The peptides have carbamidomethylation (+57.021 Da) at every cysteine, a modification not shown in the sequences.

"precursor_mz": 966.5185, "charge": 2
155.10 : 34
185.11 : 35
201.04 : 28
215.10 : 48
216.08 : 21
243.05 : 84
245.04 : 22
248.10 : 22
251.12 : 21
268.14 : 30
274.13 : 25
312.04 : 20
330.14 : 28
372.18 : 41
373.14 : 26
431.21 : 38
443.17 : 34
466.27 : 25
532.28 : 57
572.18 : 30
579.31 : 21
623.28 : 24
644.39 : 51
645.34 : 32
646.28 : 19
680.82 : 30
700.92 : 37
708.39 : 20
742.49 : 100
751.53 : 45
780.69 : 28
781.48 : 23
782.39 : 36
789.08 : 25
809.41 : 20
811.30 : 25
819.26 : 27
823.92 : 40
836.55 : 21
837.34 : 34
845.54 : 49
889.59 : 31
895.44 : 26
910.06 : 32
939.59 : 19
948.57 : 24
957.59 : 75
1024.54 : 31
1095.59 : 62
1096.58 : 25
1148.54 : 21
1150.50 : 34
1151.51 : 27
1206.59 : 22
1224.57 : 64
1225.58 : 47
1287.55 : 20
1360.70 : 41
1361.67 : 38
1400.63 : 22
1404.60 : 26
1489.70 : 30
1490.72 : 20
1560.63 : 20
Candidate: LEEAEK[+8.0142]EAELHLTYLK[+8.0142] [99%]
PTMs: a heavy SILAC label on K6 and a heavy SILAC label on K16; Formula: C74[13C]12H138N16[15N]4O29; Calculated mass: 1931.0223 Da; Intensity explained: 67%; Protein match: RING finger protein 214 (RNF214, Q8ND24); Location: 367-382; Protein's organism: Homo sapiens; Neutral mass: 1931.022 Da
Fragment assignments:
155.10 : 34 = y1
185.11 : 35 = ?
201.04 : 28 = ?
215.10 : 48 = a2
216.08 : 21 = ?
243.05 : 84 = b2
245.04 : 22 = ?
248.10 : 22 = ?
251.12 : 21 = y2-NH3
268.14 : 30 = y2
274.13 : 25 = ?
312.04 : 20 = ?
330.14 : 28 = ?
372.18 : 41 = b3
373.14 : 26 = ?
431.21 : 38 = y3
443.17 : 34 = b4
466.27 : 25 = ?
532.28 : 57 = y4
572.18 : 30 = b5
579.31 : 21 = ?
623.28 : 24 = ?
644.39 : 51 = b11^2
645.34 : 32 = ?
646.28 : 19 = ?
680.82 : 30 = y11^2
700.92 : 37 = b12^2
708.39 : 20 = b6
742.49 : 100 = ?
751.53 : 45 = b13^2
780.69 : 28 = ?
781.48 : 23 = ?
782.39 : 36 = y6
789.08 : 25 = ?
809.41 : 20 = a7
811.30 : 25 = ?
819.26 : 27 = b7-H2O
823.92 : 40 = ?
836.55 : 21 = y14-H2O^2
837.34 : 34 = b7
845.54 : 49 = y14^2
889.59 : 31 = b15^2
895.44 : 26 = y7
910.06 : 32 = y15^2
939.59 : 19 = ?
948.57 : 24 = ?
957.59 : 75 = precursor-H2O^2
1024.54 : 31 = y8
1095.59 : 62 = y9
1096.58 : 25 = y9 isotope
1148.54 : 21 = ?
1150.50 : 34 = b10
1151.51 : 27 = b10 isotope
1206.59 : 22 = y10-H2O
1224.57 : 64 = y10
1225.58 : 47 = y10 isotope
1287.55 : 20 = b11
1360.70 : 41 = y11
1361.67 : 38 = y11 isotope
1400.63 : 22 = b12
1404.60 : 26 = ?
1489.70 : 30 = y12
1490.72 : 20 = y12 isotope
1560.63 : 20 = ?

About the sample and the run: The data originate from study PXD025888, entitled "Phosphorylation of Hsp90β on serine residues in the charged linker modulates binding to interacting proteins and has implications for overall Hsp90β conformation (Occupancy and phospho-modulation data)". Derived from Homo sapiens. These spectra were measured on Orbitrap Fusion. Expect fragment mass errors of up to 0.5 m/z.